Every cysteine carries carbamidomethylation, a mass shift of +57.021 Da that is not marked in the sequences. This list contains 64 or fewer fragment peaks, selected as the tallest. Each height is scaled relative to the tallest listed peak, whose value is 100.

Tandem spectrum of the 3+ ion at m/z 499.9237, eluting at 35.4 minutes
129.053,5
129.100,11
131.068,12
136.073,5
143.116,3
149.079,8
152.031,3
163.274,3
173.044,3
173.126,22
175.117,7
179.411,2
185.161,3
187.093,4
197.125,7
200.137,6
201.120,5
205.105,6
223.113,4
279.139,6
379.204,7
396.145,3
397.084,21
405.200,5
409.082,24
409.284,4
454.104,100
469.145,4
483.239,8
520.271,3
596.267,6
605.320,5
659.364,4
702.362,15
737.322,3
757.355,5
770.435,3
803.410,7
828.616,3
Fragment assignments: {"y1+": 175.117, "y3+": 405.200, "y5+": 605.320, "y6+": 702.362, "y7+": 803.410, "y9++": 520.271, "b2+": 201.120, "b5+": 596.267, "a2+": 173.126}
Potential peptides: {"SLEEHVTPSITER": "firm, 99%"}
PTMs: none; Precursor error: +1.5 ppm; Intensity explained: 21%; Bond coverage: 8 of 12; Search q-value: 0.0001; Observed mass: 1496.749 Da; Order not shown by the fragments: S1-L2, S9-I10, T11-E12

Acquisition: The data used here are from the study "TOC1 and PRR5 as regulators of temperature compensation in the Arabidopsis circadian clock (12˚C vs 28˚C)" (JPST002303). The biological source of the sample is Arabidopsis thaliana. Digest: trypsin. Spectra were acquired by HCD fragmentation; the instrument was Orbitrap Exploris 480.